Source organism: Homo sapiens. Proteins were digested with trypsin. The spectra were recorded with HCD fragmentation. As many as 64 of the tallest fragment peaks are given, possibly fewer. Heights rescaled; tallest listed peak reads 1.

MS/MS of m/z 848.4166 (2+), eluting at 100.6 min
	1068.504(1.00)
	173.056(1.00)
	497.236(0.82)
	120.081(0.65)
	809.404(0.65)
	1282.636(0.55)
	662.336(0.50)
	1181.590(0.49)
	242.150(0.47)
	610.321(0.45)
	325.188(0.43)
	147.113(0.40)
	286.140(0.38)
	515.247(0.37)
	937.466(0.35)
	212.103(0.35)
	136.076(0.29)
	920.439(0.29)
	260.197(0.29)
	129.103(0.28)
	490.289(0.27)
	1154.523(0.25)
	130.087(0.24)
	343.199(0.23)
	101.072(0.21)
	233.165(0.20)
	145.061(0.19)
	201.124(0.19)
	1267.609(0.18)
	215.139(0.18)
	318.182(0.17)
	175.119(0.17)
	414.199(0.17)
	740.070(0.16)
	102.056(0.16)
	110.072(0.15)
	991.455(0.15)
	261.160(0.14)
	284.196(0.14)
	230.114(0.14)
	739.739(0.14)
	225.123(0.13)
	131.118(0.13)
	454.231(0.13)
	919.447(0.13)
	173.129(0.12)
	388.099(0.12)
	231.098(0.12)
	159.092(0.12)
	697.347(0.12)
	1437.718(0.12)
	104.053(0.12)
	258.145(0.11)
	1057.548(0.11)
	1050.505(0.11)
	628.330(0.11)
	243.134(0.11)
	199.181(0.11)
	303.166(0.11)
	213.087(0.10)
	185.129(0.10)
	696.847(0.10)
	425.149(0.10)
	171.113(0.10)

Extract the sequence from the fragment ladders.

The precursor sits at m/z 848.4166 with charge 2+, so the neutral mass is 1694.819 Da.

y ions read from the C-terminal end; the starting point is water plus a proton (19.018):
y1 147.113: +128.095 = K
y2 260.197: +113.084 = L/I
y4 490.289: +230.092 = a gap that could be E + T, or M + V
y6 662.336: +172.047 = a gap that could be D + G
y7 809.404: +147.068 = F
y8 937.466: +128.062 = Q
y9 1068.504: +131.038 = M
y10 1181.590: +113.086 = L/I
y11 1282.636: +101.046 = T
The gap from the last y ion to the whole peptide (MH+) is 413.19, which corresponds to an unresolved gap

b ions in order from the N-terminus, measured from a proton (1.007):
b 173.056: +172.049 = a gap that could be D + G
b 286.140: +113.084 = L/I
b 414.199: +128.059 = Q
b 515.247: +101.048 = T
b 628.330: +113.083 = L/I

These singly charged ions give only part of the sequence: [172.049]LQTLMQF[172.047][230.092]LK. L = Leu or Ile.

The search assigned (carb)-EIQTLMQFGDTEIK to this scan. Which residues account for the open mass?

(carb)-E weighs 172.048, for the gap of 172.049.
GD weighs 172.048, for the gap of 172.047.
TE weighs 230.090, for the gap of 230.092.
Calculated mass 1694.819 Da; observed 1694.819 Da.

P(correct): 0.99
What each peak is: 101.072 (imm Q), 102.056 (imm E), 104.053 (imm M), 120.081 (imm F), 129.103 (y1-H2O), 130.087 (y1-NH3), 145.061 (a1), 147.113 (y1), 173.056 (b1), 212.103 (int QT-H2O), 213.087 (int TE-H2O), 215.139 (int TL), 225.123 (int EI-H2O), 230.114 (int QT), 231.098 (int TE), 242.150 (int IQ), 243.134 (int EI), 258.145 (a2), 260.197 (y2), 286.140 (b2), 325.188 (int IQT-H2O), 343.199 (int IQT), 414.199 (b3), 490.289 (y4), 497.236 (b4-H2O), 515.247 (b4), 610.321 (b5-H2O), 628.330 (b5), 662.336 (y6), 696.847 (y12-H2O(2+)), 697.347 (y12-H2O(2+) isotope), 809.404 (y7), 919.447 (y8-H2O), 920.439 (y8-NH3), 937.466 (y8), 1068.504 (y9), 1181.590 (y10), 1282.636 (y11)